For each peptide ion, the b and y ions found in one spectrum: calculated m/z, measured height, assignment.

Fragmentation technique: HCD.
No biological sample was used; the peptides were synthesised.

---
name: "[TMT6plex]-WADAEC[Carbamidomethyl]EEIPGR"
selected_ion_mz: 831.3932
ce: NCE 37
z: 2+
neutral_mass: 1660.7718
peak_mz: [175.119,232.140,329.193,416.250,442.277,487.287,571.320,602.314,673.351,700.362,802.393,860.393,962.424,989.436,1060.473,1091.467,1175.500,1220.509,1246.537,1333.593]
height: [490,50,980,540,710,260,300,1000,280,90,490,310,180,90,940,310,220,590,400,130]
ion: ["y1","y2","y3","b1","y4","b2","y5","b3","b4","y6","b5","y7","b6","y8","y9","b7","y10","b8","y11","b9"]

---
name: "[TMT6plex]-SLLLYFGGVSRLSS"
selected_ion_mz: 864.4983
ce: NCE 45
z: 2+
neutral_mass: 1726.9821
peak_mz: [193.082,317.202,430.286,462.267,543.370,549.299,648.367,656.454,705.389,762.410,819.518,909.479,966.586,1023.608,1072.542,1080.629,1185.626,1298.710,1411.794]
height: [20,1000,920,70,860,60,10,590,30,80,230,60,30,30,80,60,50,30,20]
ion: ["y2","b1","b2","y4","b3","y5","y6","b4","y7","y8","b5","y9","b6","b7","y10","b8","y11","y12","y13"]

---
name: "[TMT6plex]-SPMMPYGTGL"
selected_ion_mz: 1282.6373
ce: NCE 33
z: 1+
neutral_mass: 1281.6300
peak_mz: [317.202,510.256,545.295,607.309,676.336,738.349,773.389,936.452,966.442,993.474,1094.521,1151.543]
height: [400,40,730,440,1000,90,40,130,130,110,70,50]
ion: ["b1","y5","b3","y6","b4","y7","b5","b6","y9","b7","b8","b9"]

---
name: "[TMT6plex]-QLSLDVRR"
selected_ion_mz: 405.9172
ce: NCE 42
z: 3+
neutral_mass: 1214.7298
peak_mz: [166.114,175.119,215.648,273.161,331.220,358.229,373.219,429.761,430.288,471.313,545.315,558.345,671.429,745.432,786.456]
height: [30,640,1000,10,30,620,20,20,40,210,20,140,20,10,60]
ion: ["y2++","y1","y3++","y4++","y2","b1","y6++","y7++","y3","b2","y4","b3","b4","y6","b5"]

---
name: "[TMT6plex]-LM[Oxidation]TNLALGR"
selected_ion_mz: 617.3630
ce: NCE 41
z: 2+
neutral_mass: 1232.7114
peak_mz: [175.119,232.140,343.254,345.224,416.262,490.290,529.346,591.337,643.389,705.380,744.436,818.464,889.501,891.472]
height: [1000,220,593,121,209,99,198,44,934,275,406,154,110,22]
ion: ["y1","y2","b1","y3","y4","b2","y5","b3","y6","b4","y7","b5","b6","y8"]

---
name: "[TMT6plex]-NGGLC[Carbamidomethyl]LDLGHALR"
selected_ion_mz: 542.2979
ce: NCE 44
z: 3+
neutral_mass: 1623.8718
peak_mz: [175.119,248.653,277.164,288.203,333.706,344.213,359.240,401.235,458.256,496.299,553.320,571.340,666.405,731.371,781.432,844.455,894.516,959.482,1054.546,1129.587]
height: [260,110,70,70,20,130,210,160,1000,110,320,570,250,230,200,20,60,140,20,10]
ion: ["y1","y4++","y5++","y2","y6++","b1","y3","b2","b3","y4","y5","b4","y6","b5","y7","b6","y8","b7","y9","b9"]

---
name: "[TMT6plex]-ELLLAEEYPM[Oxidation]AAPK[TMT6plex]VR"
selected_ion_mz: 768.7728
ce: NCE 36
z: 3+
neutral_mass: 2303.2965
peak_mz: [175.119,274.187,359.213,364.753,400.271,435.790,472.297,509.307,557.834,585.381,639.366,698.465,703.887,728.498,768.408,799.535,803.927,860.469,870.572,898.545,973.553,1017.608,1027.587,1065.600,1114.660,1190.651,1277.724]
height: [299,31,381,134,82,93,423,21,320,794,113,825,31,351,31,155,52,21,268,639,31,31,1000,31,186,330,31]
ion: ["y1","y2","b1","y4++","y5++","y6++","b2","y7++","y8++","b3","y9++","b4","y10++","y4","y11++","y5","y12++","y13++","y6","b6","y15++","y7","b7","b15++","y8","b8","y9"]